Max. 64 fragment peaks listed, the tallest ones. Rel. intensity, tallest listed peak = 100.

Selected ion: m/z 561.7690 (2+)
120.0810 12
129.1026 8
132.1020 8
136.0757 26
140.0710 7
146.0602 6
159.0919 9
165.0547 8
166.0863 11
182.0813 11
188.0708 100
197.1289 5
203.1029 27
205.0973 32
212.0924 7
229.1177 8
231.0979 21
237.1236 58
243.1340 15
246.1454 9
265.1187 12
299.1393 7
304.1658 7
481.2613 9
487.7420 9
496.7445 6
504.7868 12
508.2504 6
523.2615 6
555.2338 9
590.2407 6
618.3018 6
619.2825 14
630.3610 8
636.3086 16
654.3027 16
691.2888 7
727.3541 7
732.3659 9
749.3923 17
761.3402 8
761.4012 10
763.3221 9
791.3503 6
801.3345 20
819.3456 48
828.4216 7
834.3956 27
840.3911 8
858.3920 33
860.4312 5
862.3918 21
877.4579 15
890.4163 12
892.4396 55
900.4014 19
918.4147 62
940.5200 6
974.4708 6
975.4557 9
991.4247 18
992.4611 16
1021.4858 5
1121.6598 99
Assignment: TEMMRNVEL
Chance of being right: 99%
Mods: none | Molecular formula: C45H79N13O16S2 | Theoretical neutral mass: 1121.5209 Da | Precursor mass error: +2.3 ppm | Explained intensity: 20% | Bonds covered: 7 of 8 | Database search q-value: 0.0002 | Protein match: Exocyst complex component 3 (EXOC3, O60645) | Position in protein: 350-358 | Precursor neutral mass: 1121.523 Da | Residues the ladder does not order: R5-N6
Ion assignments:
m/z 892.4396: y7
m/z 834.3956: a7
m/z 203.1029: a2
m/z 231.0979: b2
m/z 862.3918: b7
m/z 991.4247: b8
m/z 243.1340: y2-H2O
m/z 761.4012: y6
m/z 763.3221: b6
m/z 132.1020: y1
m/z 630.3610: y5
m/z 1021.4858: y8
Probably co-isolated: TYMGHTGAVW/2 at m/z 561.76, with y1 205.0973, b2 265.1187, y2 304.1658, b5 590.2407, b6 691.2888, y7 727.3541, b8 819.3456, y8 858.3920, b9 918.4147

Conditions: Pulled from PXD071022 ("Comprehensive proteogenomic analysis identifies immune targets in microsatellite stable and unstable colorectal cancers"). The sample derives from Homo sapiens. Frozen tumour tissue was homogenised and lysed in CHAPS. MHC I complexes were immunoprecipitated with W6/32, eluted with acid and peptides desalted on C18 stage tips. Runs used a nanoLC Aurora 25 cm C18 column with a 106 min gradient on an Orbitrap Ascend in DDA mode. Recorded for this sample: material: primary tumor tissue (large intestine); clinical group: colorectal adenocarcinoma; extract: HLA class I peptides (W6/32 immunoprecipitation). Enzyme field: none; sample not digested. Acquisition was done on Orbitrap Ascend.